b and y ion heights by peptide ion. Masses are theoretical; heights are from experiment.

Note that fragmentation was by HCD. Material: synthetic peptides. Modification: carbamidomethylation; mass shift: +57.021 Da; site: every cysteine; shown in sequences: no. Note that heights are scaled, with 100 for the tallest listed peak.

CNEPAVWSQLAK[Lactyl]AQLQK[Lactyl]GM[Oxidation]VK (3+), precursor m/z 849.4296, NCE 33
(147.113) 100 y1
(246.181) 27 y2
(393.217) 20 y3
(450.238) 73 y4
(650.354) 70 y5
(728.848) 16 b12++
(778.413) 43 y6
(891.497) 63 y7
(948.967) 22 b16++
(1019.555) 60 y8
(1090.593) 89 y9
(1290.709) 60 y10
(1361.746) 51 y11

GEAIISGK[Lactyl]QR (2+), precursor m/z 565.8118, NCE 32
(175.119) 19 y1
(187.071) 52 b2
(258.108) 81 b3
(303.178) 9 y2
(371.193) 25 b4
(380.719) 3 y6++
(437.261) 1 y7++
(478.756) 1 b9++
(484.277) 1 b5
(503.294) 5 y3
(537.301) 1 y9++
(560.315) 30 y4
(571.309) 1 b6
(628.330) 1 b7
(647.347) 100 y5
(760.431) 96 y6
(873.515) 15 y7
(944.552) 10 y8
(956.505) 1 b9

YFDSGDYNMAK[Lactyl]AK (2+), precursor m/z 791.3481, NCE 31
(147.113) 32 y1
(218.150) 55 y2
(311.139) 79 b2
(418.266) 64 y3
(426.166) 43 b3
(489.303) 74 y4
(513.198) 5 b4
(535.253) 2 y9++
(570.219) 4 b5
(620.344) 34 y5
(636.282) 3 y11++
(685.246) 13 b6
(709.816) 1 y12++
(734.387) 44 y6
(897.450) 58 y7
(1012.477) 25 y8
(1069.498) 49 y9
(1093.393) 2 b9
(1156.530) 71 y10
(1164.430) 1 b10
(1271.557) 100 y11
(1418.626) 16 y12
(1435.583) 1 b12

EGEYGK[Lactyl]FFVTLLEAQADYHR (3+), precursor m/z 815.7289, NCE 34
(175.119) 74 y1
(187.071) 21 b2
(312.178) 14 y2
(316.114) 21 b3
(475.241) 46 y3
(551.767) 8 y9++
(590.268) 21 y4
(658.833) 6 y11++
(661.305) 43 y5
(736.315) 7 b6
(789.364) 42 y6
(860.401) 67 y7
(883.383) 7 b7
(989.444) 100 y8
(1030.452) 6 b8
(1102.528) 87 y9
(1215.612) 33 y10
(1316.659) 69 y11
(1415.728) 20 y12
(1562.796) 14 y13
(1709.865) 5 y14

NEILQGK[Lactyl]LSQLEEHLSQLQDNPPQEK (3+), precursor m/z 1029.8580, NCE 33
(147.113) 4 y1
(244.093) 100 b2
(276.155) 3 y2
(357.177) 90 b3
(404.214) 1 y3
(414.198) 1 y7++
(470.261) 11 b4
(478.228) 1 y8++
(501.267) 21 y4
(598.320) 94 y5
(655.341) 2 b6
(712.362) 33 y6
(767.386) 2 y13++
(827.389) 11 y7
(831.908) 1 y14++
(855.457) 3 b7
(896.429) 2 y15++
(952.971) 2 y16++
(955.448) 10 y8
(1010.521) 1 b17++
(1017.000) 2 y17++
(1060.516) 19 y18++
(1068.532) 11 y9
(1117.058) 11 y19++
(1196.591) 4 y10
(1217.116) 5 y20++
(1245.627) 25 y21++
(1283.623) 21 y11
(1309.656) 7 y22++
(1366.198) 11 y23++
(1396.707) 9 y12
(1406.709) 1 b24++
(1422.740) 5 y24++
(1533.766) 10 y13
(1662.808) 4 y14
(1791.851) 3 y15
(1904.935) 2 y16

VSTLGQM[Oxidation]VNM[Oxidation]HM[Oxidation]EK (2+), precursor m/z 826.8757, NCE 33
(147.113) 21 y1
(187.108) 24 b2
(288.155) 88 b3
(423.191) 84 y3
(560.250) 67 y4
(626.760) 75 y10++
(777.341) 27 y13++
(821.328) 100 y6
(920.396) 97 y7
(1252.512) 85 y10
(1365.596) 30 y11

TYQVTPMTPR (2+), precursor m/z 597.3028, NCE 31
(175.119) 79 y1
(265.118) 23 b2
(272.172) 22 y2
(301.160) 22 y5++
(393.177) 40 b3
(465.247) 11 y8++
(492.245) 14 b4
(593.293) 2 b5
(601.313) 100 y5
(702.360) 50 y6
(801.429) 60 y7
(821.386) 10 b7
(929.487) 36 y8
(1092.551) 7 y9

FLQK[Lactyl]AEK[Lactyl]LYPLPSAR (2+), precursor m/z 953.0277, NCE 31
(175.119) 86 y1
(261.160) 15 b2
(430.241) 88 y4
(495.269) 11 b7++
(543.325) 13 y5
(589.334) 26 b4
(623.346) 10 y10++
(640.378) 100 y6
(660.372) 3 b5
(789.414) 24 b6
(803.441) 70 y7
(989.530) 24 b7
(1102.614) 4 b8
(1116.641) 47 y9
(1245.684) 40 y10
(1265.678) 7 b9
(1316.721) 45 y11
(1516.837) 12 y12

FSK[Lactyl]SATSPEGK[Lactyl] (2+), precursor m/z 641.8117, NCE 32
(219.134) 3 y1
(235.108) 29 b2
(405.198) 8 y3
(435.224) 24 b3
(502.251) 75 y4
(522.256) 3 b4
(524.761) 26 y9++
(568.278) 5 y10++
(589.283) 13 y5
(690.330) 22 y6
(761.368) 40 y7
(848.400) 100 y8
(878.425) 3 b8
(1007.468) 1 b9
(1048.516) 16 y9
(1135.548) 11 y10